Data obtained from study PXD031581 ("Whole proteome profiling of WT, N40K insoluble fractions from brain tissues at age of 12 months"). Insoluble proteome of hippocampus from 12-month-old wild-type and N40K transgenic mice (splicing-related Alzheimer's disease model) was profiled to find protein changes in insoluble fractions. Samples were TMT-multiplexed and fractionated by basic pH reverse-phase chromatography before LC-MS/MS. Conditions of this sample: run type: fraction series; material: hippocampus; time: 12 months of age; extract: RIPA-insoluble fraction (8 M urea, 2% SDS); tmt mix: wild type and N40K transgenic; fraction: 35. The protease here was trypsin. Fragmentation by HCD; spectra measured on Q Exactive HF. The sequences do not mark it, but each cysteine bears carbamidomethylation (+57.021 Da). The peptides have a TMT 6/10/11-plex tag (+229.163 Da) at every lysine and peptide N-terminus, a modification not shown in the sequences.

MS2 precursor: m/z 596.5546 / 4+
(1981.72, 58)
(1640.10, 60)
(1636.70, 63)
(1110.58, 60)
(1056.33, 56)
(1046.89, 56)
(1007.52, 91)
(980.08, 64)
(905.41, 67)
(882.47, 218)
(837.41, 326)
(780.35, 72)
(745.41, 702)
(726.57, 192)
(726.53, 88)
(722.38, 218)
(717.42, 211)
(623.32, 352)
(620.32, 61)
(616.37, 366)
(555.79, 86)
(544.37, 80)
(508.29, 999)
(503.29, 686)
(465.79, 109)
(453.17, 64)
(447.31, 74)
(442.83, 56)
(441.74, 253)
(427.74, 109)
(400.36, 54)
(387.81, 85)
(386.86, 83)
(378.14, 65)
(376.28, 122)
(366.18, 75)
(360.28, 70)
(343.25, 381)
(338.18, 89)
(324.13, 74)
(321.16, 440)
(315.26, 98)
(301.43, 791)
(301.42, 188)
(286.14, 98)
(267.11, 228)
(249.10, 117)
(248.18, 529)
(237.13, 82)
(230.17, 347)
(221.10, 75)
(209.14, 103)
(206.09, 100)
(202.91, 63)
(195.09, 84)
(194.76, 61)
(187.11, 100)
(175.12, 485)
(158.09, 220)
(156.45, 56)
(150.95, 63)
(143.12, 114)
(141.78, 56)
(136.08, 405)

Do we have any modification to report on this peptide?
No, none to report.

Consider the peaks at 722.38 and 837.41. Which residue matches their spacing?
Subtraction gives 115.03, which matches the residue mass of aspartate (D) (115.03).

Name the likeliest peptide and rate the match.
#1 LCIEHVEEHGLDVDGIYR	99%

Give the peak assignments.
136.08: imm Y | 158.09: y1-NH3+ | 175.12: y1+ | 195.09: internal-HG | 209.14: internal-HV-CO | 230.17: intact tag | 237.13: internal-HV | 249.10: internal-EH-H2O | 267.11: internal-EH | 286.14: internal-GLD | 315.26: a1+ | 321.16: y2-NH3+ | 324.13: internal-EHG | 338.18: y2+ | 343.25: b1+ | 366.18: internal-EHV | 441.74: b5++ | 453.17: internal-EEHG | 503.29: b2+ | 508.29: y4+ | 555.79: b7++ | 616.37: b3+ | 620.32: b8++ | 623.32: y5+ | 717.42: a4+ | 722.38: y6+ | 745.41: b4+ | 837.41: y7+ | 882.47: b5+ | 1007.52: y9+ | 1110.58: b7+

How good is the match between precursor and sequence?
That is an error of +2.2 ppm, since the calculated m/z is 596.5533.

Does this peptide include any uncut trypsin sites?
No.